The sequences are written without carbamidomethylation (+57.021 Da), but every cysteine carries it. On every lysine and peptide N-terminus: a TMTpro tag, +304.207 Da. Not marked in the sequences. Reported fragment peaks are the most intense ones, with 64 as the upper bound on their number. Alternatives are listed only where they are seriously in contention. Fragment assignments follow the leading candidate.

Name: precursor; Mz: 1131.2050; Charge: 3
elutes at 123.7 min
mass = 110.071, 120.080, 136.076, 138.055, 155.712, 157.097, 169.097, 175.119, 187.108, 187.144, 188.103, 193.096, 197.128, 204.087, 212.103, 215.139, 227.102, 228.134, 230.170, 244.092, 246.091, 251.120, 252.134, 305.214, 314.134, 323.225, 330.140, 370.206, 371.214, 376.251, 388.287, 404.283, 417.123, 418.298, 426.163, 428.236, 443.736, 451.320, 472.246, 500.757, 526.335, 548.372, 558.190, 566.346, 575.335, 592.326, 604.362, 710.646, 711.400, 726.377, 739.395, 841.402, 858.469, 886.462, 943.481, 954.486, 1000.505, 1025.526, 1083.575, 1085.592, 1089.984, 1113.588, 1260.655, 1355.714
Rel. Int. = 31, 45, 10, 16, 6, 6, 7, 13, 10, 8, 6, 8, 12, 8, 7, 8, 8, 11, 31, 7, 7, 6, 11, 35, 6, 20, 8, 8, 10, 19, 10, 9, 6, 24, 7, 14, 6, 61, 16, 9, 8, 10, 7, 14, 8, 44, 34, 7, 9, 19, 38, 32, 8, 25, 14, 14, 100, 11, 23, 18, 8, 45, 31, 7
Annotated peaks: 120.080 [immonium F], 228.134 [internal GGI], 246.091 [internal MN], 305.214 [whole tag], 330.140 [internal NNT], 376.251 [b1], 451.320 [y1], 566.346 [y2], 592.326 [b3], 711.400 [a4], 726.377 [y3], 739.395 [b4], 841.402 [y4], 858.469 [a5], 886.462 [b5], 943.481 [b6], 954.486 [y5], 1000.505 [b7], 1025.526 [y6], 1085.592 [a8], 1113.588 [b8], 1260.655 [b9]
ID: ATDFFGGIFMNNTTDVEMAAIDCDK
Reliability: 99%
Lower-ranked matches: none in contention
Precursor mass error: -4.0 ppm
Intensity explained: 56%
Cleavages seen: 14 of 24
Protein: SEC24 homolog D, COPII coat complex component (Sec24d, Q6NXL1)
Location: 701-725
Protein's organism: Mus musculus
Order taken from the database: T2-D3, M10-A19

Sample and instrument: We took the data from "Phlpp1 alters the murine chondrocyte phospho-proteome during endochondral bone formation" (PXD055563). The sample is from Mus musculus. Cell lysis in SDS/TEAB, S-trap trypsin digestion, TMTpro labelling, basic pH fractionation into 12 concatenated fractions; part analysed as total proteome, rest Fe-NTA phosphopeptide enriched; nanoLC C18 120 min gradient, Orbitrap Eclipse DDA. Sample details: material: chondrocytes; extract: total protein (unenriched); fraction: 08. enzyme=trypsin.